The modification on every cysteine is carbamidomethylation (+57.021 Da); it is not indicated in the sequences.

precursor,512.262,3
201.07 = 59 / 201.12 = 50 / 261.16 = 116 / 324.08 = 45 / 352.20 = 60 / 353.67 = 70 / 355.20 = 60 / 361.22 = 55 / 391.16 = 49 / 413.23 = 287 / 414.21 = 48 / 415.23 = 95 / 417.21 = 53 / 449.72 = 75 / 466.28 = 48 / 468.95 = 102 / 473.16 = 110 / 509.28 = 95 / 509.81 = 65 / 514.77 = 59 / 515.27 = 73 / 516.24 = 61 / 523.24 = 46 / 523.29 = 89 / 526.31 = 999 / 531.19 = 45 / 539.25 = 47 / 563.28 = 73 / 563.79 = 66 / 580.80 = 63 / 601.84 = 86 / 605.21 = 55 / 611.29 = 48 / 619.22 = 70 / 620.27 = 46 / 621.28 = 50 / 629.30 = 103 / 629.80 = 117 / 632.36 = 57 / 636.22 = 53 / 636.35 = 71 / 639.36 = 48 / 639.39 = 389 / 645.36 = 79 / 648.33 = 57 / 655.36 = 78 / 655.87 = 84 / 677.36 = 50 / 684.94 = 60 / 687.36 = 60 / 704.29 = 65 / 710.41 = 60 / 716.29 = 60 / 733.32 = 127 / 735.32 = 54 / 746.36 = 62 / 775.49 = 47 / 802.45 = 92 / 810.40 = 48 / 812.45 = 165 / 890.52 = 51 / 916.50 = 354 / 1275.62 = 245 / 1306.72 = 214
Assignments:
413.23 → y3
526.31 → y4
639.39 → y5
802.45 → y6
916.50 → y7
261.16 → b2
733.32 → b6
509.28 → y4-NH3
629.30 → y10-NH3++
716.29 → b6-NH3
352.20 → internal-ITH
473.16 → internal-DDQN
629.80 → y10-NH3++ iso1
Peptide: FIDDQNYIITHR, 99%
PTMs: none; Chemical formula: C69H103N19O21; Theoretical neutral mass: 1533.7576 Da; From protein: Hypothetical lipoprotein (Fjoh_1436, A5FJZ6); Protein positions: 232-243; Order not shown by the fragments: F1-I2, D3-Q5, T10-R12

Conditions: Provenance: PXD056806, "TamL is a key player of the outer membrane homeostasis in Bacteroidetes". The material is from Flavobacterium johnsoniae. Sample details: medium: CYE medium. Protease for the digest: trypsin. Measured on timsTOF Pro.